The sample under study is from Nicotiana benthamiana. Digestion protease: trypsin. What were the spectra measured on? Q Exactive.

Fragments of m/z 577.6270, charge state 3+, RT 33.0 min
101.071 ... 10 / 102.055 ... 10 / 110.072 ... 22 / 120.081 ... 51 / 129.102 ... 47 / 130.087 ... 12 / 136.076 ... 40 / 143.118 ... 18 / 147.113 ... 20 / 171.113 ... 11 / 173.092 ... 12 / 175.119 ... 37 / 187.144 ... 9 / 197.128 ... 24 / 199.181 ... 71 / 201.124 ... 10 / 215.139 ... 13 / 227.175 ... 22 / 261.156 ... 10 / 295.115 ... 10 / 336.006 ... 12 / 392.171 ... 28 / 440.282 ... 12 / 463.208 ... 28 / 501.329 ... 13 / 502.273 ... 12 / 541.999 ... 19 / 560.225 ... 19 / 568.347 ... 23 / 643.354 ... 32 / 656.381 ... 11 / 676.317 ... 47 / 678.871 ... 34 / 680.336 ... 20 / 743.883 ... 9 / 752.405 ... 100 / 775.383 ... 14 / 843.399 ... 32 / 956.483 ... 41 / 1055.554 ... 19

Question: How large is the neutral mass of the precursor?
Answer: Neutral mass: 1729.859 Da; formula: (m/z − 1.00728) × 3.

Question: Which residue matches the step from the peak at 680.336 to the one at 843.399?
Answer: With a residue mass of 163.063, tyrosine (Y) matches the gap of 163.063.

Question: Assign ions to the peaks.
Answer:
| m/z | ion |
|---|---|
| 175.119 | y1 +R |
| 392.171 | y3 +GC[Carbamidomethyl] |
| 463.208 | y4 +A |
| 676.317 | y6 +VN |
| 775.383 | y7 +V |
| 201.124 | b2 +VT |
| 680.336 | b6 |
| 843.399 | b7 +Y |
| 956.483 | b8 +L |
| 1055.554 | b9 +V |
| 560.225 | y5-17 |
| 110.072 | imm(H) |
| 136.076 | imm(Y) |

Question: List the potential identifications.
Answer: VTNDHLYLVVNAGC[Carbamidomethyl]R [very strong]

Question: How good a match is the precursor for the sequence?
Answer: The calculated m/z is 577.6263, so the error is +1.3 ppm.

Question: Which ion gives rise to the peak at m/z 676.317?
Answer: The signal at m/z 676.317 corresponds to y6, namely the last 6 residues (VNAGCR), charge 1+.

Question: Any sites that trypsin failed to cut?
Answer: None were missed.

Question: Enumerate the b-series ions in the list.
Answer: b2, b6, b7, b8 and b9.